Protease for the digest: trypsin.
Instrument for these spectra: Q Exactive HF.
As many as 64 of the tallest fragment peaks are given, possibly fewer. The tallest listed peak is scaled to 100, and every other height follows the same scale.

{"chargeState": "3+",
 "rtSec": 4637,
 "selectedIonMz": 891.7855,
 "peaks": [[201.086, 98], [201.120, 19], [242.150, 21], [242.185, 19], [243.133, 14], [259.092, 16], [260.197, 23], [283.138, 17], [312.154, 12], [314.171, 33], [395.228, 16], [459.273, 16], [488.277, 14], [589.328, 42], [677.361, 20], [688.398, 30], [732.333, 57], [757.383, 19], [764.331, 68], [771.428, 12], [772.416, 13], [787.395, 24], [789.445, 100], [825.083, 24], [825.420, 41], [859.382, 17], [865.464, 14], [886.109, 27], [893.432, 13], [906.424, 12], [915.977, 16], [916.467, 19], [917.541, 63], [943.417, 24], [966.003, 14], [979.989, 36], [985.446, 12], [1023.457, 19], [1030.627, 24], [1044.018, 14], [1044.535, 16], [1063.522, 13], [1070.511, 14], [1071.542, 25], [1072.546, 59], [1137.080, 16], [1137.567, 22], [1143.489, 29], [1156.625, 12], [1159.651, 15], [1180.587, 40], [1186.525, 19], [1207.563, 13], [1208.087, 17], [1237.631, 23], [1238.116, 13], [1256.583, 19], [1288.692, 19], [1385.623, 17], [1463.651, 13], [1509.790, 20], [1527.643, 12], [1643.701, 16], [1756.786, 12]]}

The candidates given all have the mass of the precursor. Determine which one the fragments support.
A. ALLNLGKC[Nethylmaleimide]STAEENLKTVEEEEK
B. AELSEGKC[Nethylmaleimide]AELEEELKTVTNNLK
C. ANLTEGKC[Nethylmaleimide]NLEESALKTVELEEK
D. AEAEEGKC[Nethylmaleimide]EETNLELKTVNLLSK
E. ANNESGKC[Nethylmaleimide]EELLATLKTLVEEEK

B
Totals of matched b and y ions: 0 for A, 25 for B, 4 for C, 3 for D and 1 for E.

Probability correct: 99%
Assignments:
m/z 201.086: b(2)
m/z 242.185: y(2)-18
m/z 243.133: EL internal
m/z 259.092: EE internal
m/z 260.197: y(2)
m/z 314.171: b(3)
m/z 395.228: y(7)(2+)
m/z 459.273: y(8)(2+)
m/z 488.277: y(4)
m/z 589.328: y(5)
m/z 688.398: y(6)
m/z 771.428: y(7)-18
m/z 772.416: y(7)-17
m/z 787.395: y(20)(3+)
m/z 789.445: y(7)
m/z 825.083: y(21)(3+)
m/z 825.420: y(21)(3+) 13C
m/z 886.109: parent-17(3+)
m/z 917.541: y(8)
m/z 943.417: b(8)
m/z 979.989: y(16)(2+)
m/z 1030.627: y(9)
m/z 1044.018: y(17)(2+)
m/z 1072.546: y(18)(2+)
m/z 1137.080: y(19)(2+)
m/z 1143.489: b(10)
m/z 1159.651: y(10)
m/z 1180.587: y(20)(2+)
m/z 1207.563: b(21)(2+)
m/z 1256.583: b(11)
m/z 1288.692: y(11)
m/z 1385.623: b(12)
m/z 1643.701: b(14)
m/z 1756.786: b(15)